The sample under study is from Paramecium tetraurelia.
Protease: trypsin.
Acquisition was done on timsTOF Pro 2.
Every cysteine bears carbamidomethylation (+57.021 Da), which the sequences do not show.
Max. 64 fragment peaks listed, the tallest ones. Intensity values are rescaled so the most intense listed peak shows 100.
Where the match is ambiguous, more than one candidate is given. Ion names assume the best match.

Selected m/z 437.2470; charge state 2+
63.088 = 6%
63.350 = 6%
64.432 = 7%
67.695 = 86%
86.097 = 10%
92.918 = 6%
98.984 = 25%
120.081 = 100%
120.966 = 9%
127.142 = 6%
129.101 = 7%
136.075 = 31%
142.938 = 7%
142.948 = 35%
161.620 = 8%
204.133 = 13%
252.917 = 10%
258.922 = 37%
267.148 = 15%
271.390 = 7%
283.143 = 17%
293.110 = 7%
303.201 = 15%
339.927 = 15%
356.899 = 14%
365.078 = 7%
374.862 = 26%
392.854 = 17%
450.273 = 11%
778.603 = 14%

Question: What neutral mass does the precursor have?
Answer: With 1.00728 as the proton mass, (m/z − 1.00728) × 2 = 872.479 Da.

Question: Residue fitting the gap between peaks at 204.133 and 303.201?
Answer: Gap of 99.068 observed, consistent with residue mass 99.068 for valine (V).

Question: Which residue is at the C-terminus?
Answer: Lysine, symbol K.

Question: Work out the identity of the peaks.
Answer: 86.097: immonium L/I, 120.081: immonium F, 129.101: y1-H2O, 136.075: immonium Y, 204.133: y2, 283.143: a2, 303.201: y3, 450.273: y4

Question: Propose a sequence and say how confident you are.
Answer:
1) FYIFVGK, 90%

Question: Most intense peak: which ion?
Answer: mz=120.081; ion=immonium F; description=the immonium ion of phenylalanine

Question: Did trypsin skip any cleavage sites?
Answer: Missed sites: 0.

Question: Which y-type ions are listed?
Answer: y2, y3 and y4.

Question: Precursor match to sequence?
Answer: The mass error is -0.2 ppm, as the calculated m/z is 437.2471.